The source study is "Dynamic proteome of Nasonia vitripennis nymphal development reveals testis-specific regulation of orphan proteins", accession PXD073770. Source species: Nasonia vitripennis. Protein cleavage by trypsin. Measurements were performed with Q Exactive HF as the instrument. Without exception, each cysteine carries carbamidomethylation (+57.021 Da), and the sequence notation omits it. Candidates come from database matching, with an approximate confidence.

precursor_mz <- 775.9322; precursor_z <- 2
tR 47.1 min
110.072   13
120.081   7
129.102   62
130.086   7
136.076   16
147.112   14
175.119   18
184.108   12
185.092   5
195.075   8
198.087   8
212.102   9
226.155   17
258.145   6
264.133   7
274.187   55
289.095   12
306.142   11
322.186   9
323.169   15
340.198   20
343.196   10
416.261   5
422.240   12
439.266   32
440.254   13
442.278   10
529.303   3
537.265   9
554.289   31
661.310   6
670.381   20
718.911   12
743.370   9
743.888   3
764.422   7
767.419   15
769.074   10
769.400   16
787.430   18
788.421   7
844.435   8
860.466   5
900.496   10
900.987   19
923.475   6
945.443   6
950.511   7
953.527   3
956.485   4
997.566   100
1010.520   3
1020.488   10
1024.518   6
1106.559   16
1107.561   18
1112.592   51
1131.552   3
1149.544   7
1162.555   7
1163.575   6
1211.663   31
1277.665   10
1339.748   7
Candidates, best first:
1. NPKVDPLPTVTDVR (confidence 0.99)
PTMs: none
Formula: C68H115N19O22
Theoretical neutral mass: 1549.8464 Da
Error: +2.2 ppm
Intensity explained: 57%
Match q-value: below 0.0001
Protein match: Exportin-2 (100123062, A0A7M7G7W3)
Location: 912-925
Taxon: Nasonia vitripennis
Measured neutral mass: 1549.850 Da
Order not shown by the fragments: P6-L7, P8-D12
Ion assignments: y1 +R (175.119) | y2 +V (274.187) | y7 (787.430) | y9 +PL (997.566) | y10 +D (1112.592) | y11 +V (1211.663) | y12 +K (1339.748) | y12²⁺ (670.381) | y13²⁺ +P (718.911) | b2 +NP (212.102) | b3 +K (340.198) | b4 +V (439.266) | b5 +D (554.289) | b7 +PL (764.422) | b12 (1277.665) | b2-NH3 (195.075) | b3-H2O (322.186) | b3-NH3 (323.169) | b4-NH3 (422.240) | b5-NH3 (537.265) | a2 (184.108) | precursor-NH3²⁺ (767.419) | internal PK (226.155) | internal KVD (343.196)
Another precursor seems to contribute: GCALQCAM[Oxidation]LSPAVR, charge 2, m/z 775.37; its peaks: b3 (289.095) | y4 (442.278) | y8 (860.466) | y9 (1020.488)